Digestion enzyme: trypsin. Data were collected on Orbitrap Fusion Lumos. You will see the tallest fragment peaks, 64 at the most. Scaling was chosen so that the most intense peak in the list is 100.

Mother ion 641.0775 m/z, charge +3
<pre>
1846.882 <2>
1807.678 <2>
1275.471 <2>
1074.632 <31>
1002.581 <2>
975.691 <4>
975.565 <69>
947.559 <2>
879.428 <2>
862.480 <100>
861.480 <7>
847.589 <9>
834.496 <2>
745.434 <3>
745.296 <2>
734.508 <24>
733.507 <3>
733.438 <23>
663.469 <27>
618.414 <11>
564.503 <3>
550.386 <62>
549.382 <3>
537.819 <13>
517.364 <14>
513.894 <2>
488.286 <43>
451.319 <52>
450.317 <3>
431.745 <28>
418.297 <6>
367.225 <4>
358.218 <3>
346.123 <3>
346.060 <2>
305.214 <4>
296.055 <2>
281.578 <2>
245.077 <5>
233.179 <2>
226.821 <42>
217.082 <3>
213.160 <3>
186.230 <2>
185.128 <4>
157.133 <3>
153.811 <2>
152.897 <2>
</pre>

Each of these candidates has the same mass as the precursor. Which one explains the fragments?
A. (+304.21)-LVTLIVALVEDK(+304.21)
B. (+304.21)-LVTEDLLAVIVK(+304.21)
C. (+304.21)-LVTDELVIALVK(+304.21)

(+304.21)-LVTDELVIALVK(+304.21), option C.

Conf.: 0.99
Ions assigned: 157.133 = IA-CO internal; 185.128 = IA internal; 213.160 = LV internal; 217.082 = TD internal; 245.077 = DE internal; 305.214 = intact tag; 346.123 = TDE internal; 418.297 = b1; 451.319 = y1; 517.364 = b2; 550.386 = y2; 618.414 = b3; 663.469 = y3; 733.438 = b4; 734.508 = y4; 847.589 = y5; 862.480 = b5; 975.565 = b6; 1074.632 = b7